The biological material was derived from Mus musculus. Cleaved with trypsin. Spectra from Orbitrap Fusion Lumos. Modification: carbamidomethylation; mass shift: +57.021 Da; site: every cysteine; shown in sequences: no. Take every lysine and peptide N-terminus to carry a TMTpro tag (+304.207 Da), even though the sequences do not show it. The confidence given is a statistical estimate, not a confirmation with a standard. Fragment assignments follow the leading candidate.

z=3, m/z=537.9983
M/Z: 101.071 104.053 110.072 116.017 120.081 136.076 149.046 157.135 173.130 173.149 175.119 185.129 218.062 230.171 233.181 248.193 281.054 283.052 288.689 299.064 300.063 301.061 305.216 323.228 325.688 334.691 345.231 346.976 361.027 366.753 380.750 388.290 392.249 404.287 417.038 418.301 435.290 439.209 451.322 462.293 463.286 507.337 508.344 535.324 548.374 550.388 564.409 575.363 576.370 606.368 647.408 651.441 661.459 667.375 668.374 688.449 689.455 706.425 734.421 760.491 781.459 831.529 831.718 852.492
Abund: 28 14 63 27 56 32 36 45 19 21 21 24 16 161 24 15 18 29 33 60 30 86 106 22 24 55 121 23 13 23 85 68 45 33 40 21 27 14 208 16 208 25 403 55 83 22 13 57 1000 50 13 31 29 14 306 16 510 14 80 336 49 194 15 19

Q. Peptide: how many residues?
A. Its length is 10 residues.

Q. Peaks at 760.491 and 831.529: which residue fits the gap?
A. The distance between the peaks is 71.038, which fits the residue mass of alanine (A), 71.037.

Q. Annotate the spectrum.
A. 451.322: y1 | 508.344: y2 | 668.374: y3 | 334.691: y3^2+ | 781.459: y4 | 852.492: y5 | 392.249: b1 | 463.286: b2 | 576.370: b3 | 689.455: b4 | 760.491: b5 | 831.529: b6 | 435.290: a2 | 548.374: a3 | 661.459: a4 | 157.135: internal-AL-CO | 185.129: internal-AL | 218.062: internal-CG | 305.216: whole tag

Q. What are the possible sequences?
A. SALIAALCGK - 99%